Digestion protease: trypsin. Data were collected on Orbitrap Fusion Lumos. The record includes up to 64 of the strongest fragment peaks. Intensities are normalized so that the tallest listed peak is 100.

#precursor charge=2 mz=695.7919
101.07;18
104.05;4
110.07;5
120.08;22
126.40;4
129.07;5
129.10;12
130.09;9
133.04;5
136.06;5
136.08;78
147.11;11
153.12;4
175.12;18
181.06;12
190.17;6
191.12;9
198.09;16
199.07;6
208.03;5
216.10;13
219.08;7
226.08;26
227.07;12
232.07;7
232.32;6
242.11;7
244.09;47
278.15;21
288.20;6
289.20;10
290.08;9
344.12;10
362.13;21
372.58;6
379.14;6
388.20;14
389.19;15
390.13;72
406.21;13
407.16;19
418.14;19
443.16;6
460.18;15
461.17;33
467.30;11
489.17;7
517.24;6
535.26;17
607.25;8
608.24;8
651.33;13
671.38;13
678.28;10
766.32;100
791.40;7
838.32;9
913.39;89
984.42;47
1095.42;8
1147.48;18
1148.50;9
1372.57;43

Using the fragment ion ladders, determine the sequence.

The precursor is at m/z 695.7919, its charge is 2+, and its neutral mass is 1389.569 Da.

Stepping through the y ions from the C-terminus, beginning from water plus a proton (19.018):
y1 147.11: +128.09 = K
y2 278.15: +131.04 = M
y3 406.21: +128.06 = Q
y4 535.26: +129.05 = E
y6 766.32: +231.06 = a mass that would fit A + C(+57.02)
y7 913.39: +147.07 = F
y8 984.42: +71.03 = A
y9 1147.48: +163.06 = Y
Taking the last y ion from MH+ leaves 243.10 = a mass that would fit D + Q, or E + N, or G + W

The b series goes from the N-terminus, and its starting value is a proton (1.007):
b2 244.09: +243.08 = a mass that would fit D + Q, or E + N, or G + W
b3 407.16: +163.07 = Y

Putting the steps together: [243.08 Da]YAF[231.06 Da]EQMK. This is not a full sequence.

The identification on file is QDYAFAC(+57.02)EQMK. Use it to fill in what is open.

243.08 Da is QD, whose residues add up to 243.086.
231.06 Da is AC(+57.02), whose residues add up to 231.068.
The peptide's calculated mass is 1389.569 Da.

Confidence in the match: secure
Annotated peaks: 101.07 = a1 | 104.05 = imm(M) | 120.08 = imm(F) | 129.10 = y1-H2O | 130.09 = y1-NH3 | 133.04 = imm(C(cam)) | 136.08 = imm(Y) | 147.11 = y1 | 216.10 = a2 | 226.08 = b2-H2O | 227.07 = b2-NH3 | 232.07 = int(AC(+57.02)) | 244.09 = b2 | 278.15 = y2 | 290.08 = int(C(+57.02)E) | 379.14 = int(FAC(+57.02)) | 388.20 = y3-H2O | 389.19 = y3-NH3 | 390.13 = b3-NH3 | 406.21 = y3 | 407.16 = b3 | 418.14 = int(C(+57.02)EQ) | 460.18 = b4-H2O | 461.17 = b4-NH3 | 489.17 = int(AC(+57.02)EQ) | 517.24 = y4-H2O | 535.26 = y4 | 607.25 = b5-H2O | 608.24 = b5-NH3 | 766.32 = y6 | 838.32 = b7-H2O | 913.39 = y7 | 984.42 = y8 | 1095.42 = b9-H2O | 1147.48 = y9